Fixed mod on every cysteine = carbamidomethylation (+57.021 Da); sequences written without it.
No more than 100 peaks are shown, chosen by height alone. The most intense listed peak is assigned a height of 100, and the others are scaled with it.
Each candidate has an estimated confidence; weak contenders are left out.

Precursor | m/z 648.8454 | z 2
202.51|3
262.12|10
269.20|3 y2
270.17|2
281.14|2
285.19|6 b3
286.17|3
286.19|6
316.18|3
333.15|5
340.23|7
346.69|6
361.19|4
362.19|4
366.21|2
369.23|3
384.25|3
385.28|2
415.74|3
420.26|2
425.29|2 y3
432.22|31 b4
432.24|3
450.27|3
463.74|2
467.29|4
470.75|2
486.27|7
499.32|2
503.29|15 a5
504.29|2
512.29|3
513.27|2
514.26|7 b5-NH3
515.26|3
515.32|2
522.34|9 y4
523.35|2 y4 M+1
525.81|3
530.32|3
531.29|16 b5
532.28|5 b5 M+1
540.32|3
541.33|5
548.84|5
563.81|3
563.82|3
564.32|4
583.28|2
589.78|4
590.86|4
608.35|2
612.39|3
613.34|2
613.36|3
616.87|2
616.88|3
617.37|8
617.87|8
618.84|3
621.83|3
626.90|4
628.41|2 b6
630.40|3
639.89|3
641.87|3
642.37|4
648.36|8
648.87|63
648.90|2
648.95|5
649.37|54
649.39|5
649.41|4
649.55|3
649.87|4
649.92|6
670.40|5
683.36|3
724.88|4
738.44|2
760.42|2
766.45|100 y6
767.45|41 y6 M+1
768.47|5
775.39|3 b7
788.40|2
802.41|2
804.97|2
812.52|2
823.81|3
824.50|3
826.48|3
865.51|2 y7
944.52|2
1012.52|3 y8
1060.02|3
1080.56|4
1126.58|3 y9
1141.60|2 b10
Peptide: AVNM(ox)VPFPRLH - 99%
Molecular formula: C59H93N17O14S
Cleavages seen: 9 of 10
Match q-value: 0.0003
Termini: one end was not made by the enzyme
Residues the ladder does not order: A1-V2

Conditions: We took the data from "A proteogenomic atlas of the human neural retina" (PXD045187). Taxonomy: Homo sapiens. Conditions of this sample: material: neural retina; clinical group: healthy (no visual impairment). Peptides were generated by digestion with chymotrypsin. MS used: timsTOF Pro 2. Low-resolution MS/MS; allow 0.5 m/z on fragment masses.